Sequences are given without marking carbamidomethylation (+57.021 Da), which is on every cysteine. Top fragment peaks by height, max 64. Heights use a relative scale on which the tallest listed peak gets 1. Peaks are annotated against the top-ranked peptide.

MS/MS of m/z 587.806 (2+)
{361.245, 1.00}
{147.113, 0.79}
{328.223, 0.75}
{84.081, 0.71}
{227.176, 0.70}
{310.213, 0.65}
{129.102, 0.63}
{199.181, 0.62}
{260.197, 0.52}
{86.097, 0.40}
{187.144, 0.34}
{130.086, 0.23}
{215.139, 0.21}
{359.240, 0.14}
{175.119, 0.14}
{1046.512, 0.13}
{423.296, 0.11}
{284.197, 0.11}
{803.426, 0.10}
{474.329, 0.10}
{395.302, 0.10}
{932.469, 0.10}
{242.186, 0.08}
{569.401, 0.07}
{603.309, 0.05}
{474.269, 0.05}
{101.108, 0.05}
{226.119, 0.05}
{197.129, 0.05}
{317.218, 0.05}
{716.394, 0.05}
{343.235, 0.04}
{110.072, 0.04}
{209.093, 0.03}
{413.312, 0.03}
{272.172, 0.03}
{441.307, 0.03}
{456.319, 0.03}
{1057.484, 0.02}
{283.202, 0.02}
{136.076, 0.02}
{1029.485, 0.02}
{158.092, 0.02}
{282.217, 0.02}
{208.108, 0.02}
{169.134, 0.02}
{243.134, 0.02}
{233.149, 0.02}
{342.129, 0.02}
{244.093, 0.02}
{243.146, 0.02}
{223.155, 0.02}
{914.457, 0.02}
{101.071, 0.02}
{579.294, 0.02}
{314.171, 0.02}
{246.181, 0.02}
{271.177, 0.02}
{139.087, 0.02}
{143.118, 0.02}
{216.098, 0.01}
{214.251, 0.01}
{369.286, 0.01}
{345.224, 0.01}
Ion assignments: 175.119: y_1 +R; 359.240: y_3 +AL; 474.269: y_4 +D; 603.309: y_5 +E; 716.394: y_6 +L; 803.426: y_7 +S; 932.469: y_8 +E; 1046.512: y_9 +N; 243.146: b_2 +KN; 158.092: y_1-NH3; 271.177: y_2-NH3; 914.457: y_8-H2O; 1029.485: y_9-NH3; 226.119: b_2-NH3; 101.108: a_1; 579.294: parent-NH3²⁺; 84.081: Imm-K-NH3; 86.097: Imm-L/I
Sequences that fit:
* KNESLEDALR - 0.90
Mods: none
Formula: C48H83N15O19
Share of listed intensity explained: 21%
Bond coverage: 8 of 9
Source protein: Small ribosomal subunit protein bS21 (rpsU, P66520)
Position in protein: 8-17
Stretches of unproven order: A8-L9

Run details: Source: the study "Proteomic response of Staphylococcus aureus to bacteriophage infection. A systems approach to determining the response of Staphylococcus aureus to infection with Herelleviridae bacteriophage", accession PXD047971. Biological source: Staphylococcus aureus. Recorded for this sample: strain: SA191REV (sequence type 239); material: cells; medium: LB. Enzyme used for proteolysis: trypsin. Recorded on Q Exactive HF.